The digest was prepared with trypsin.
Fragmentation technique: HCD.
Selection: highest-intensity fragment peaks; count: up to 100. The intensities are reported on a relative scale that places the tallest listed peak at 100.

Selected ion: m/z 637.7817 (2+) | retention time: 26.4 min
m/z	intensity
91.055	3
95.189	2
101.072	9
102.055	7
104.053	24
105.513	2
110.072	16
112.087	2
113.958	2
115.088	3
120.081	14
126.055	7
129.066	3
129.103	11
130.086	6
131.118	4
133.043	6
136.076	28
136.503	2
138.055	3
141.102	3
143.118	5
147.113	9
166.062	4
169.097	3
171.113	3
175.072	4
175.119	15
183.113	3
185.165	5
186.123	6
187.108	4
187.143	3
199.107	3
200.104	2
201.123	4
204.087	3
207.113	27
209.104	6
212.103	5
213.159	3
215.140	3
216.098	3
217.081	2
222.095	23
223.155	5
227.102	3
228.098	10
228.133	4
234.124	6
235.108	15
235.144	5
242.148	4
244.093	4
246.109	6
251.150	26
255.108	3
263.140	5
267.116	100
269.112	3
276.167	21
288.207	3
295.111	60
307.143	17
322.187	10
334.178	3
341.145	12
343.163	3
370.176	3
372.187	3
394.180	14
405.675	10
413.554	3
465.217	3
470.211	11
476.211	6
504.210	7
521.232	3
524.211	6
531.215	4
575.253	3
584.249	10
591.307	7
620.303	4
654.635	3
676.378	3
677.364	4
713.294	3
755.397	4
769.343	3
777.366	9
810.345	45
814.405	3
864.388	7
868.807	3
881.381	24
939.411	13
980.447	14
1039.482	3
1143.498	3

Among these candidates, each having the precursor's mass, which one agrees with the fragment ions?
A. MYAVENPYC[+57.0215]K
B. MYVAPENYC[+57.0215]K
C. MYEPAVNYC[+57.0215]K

B
The number of matched b and y ions is 9 for A, 12 for B and 7 for C.

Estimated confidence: 0.99
Peak labels:
immonium E	102.055
immonium M	104.053
y1-H2O	129.103
y1-NH3	130.086
immonium C(cam)	133.043
immonium Y	136.076
int AP-CO	141.102
int VA-CO	143.118
y1	147.113
int AP	169.097
int VA	171.113
int PE-CO	199.107
int EN-CO	216.098
int PE	227.102
int YV-CO	235.144
int EN	244.093
int YV	263.140
a2	267.116
b2	295.111
y2	307.143
int YVA	334.178
int PEN	341.145
b3	394.180
y6++	405.675
b4	465.217
y3	470.211
int PENY	504.210
y4	584.249
y5	713.294
y6	810.345
y7	881.381
y8	980.447